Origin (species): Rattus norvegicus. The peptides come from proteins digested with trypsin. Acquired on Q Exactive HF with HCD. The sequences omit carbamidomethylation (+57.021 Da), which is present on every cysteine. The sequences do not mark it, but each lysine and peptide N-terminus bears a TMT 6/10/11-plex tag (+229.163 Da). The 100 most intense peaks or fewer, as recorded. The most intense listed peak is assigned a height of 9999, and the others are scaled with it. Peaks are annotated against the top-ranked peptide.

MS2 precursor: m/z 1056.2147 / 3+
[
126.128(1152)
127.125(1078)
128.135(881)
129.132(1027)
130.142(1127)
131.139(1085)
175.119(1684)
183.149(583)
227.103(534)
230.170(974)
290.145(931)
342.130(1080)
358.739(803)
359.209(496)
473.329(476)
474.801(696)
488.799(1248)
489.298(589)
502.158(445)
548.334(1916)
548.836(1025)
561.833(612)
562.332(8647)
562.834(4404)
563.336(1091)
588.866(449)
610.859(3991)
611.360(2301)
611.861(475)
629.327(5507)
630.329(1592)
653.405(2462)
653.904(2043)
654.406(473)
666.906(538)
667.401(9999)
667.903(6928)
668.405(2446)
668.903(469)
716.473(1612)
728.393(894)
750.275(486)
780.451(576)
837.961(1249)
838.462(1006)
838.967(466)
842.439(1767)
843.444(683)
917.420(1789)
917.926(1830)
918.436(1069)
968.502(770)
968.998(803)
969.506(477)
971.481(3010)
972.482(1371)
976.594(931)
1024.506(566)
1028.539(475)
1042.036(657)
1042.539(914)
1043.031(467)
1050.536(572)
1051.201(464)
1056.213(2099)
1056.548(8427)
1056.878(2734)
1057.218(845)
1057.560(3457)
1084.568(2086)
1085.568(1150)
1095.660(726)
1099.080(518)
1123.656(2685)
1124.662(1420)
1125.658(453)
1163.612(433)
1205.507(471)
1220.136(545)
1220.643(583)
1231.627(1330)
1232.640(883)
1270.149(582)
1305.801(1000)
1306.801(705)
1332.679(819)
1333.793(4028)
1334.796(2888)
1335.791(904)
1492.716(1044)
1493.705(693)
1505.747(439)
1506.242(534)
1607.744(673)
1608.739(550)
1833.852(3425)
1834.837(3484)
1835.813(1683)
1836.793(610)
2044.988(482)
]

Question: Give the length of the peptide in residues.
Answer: 22 residues long.

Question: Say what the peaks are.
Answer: 175.119 = y_1; 290.145 = y_2; 629.327 = y_5; 728.393 = y_6; 842.439 = y_7; 971.481 = y_8; 1084.568 = y_9; 1231.627 = y_10; 1332.679 = y_11; 1492.716 = y_12; 1607.744 = y_13; 1833.852 = y_15; 917.420 = y_15 2+; 359.209 = b_1; 716.473 = b_2; 358.739 = b_2 2+; 976.594 = b_4; 488.799 = b_4 2+; 1123.656 = b_5; 562.332 = b_5 2+; 610.859 = b_6 2+; 1333.793 = b_7; 667.401 = b_7 2+; 780.451 = b_9 2+; 837.961 = b_10 2+; 968.502 = b_12 2+; 1042.036 = b_13 2+; 1220.136 = b_16 2+; 1095.660 = a_5; 1305.801 = a_7; 1050.536 = p-NH3 3+; 1056.213 = p 3+; 227.103 = internal-PE; 342.130 = internal-PED; 502.158 = internal-PEDC; 750.275 = internal-PEDCTF; 230.170 = intact tag; 126.128 = reporter; 127.125 = reporter; 128.135 = reporter; 129.132 = reporter; 130.142 = reporter; 131.139 = reporter; 489.298 = b_4 2+ 13C; 562.834 = b_5 2+ 13C; 563.336 = b_5 2+ 13C2; 611.360 = b_6 2+ 13C; 611.861 = b_6 2+ 13C2; 630.329 = y_5 13C; 667.903 = b_7 2+ 13C; 668.405 = b_7 2+ 13C2; 668.903 = b_7 2+ 13C3; 838.462 = b_10 2+ 13C; 838.967 = b_10 2+ 13C2; 843.444 = y_7 13C; 917.926 = y_15 2+ 13C; 968.998 = b_12 2+ 13C; 969.506 = b_12 2+ 13C2; 972.482 = y_8 13C; 1042.539 = b_13 2+ 13C; 1043.031 = b_13 2+ 13C2; 1085.568 = y_9 13C; 1124.662 = b_5 13C; 1125.658 = b_5 13C2; 1220.643 = b_16 2+ 13C; 1232.640 = y_10 13C; 1306.801 = a_7 13C; 1334.796 = b_7 13C; 1335.791 = b_7 13C2; 1608.739 = y_13 13C

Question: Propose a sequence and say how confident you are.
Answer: EKPYFPIPEDCTFIQ(deam)NVPLEDR
Match confidence: near certain, 99%

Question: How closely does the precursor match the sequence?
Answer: The error is +3.9 ppm, given a calculated m/z of 1056.2106.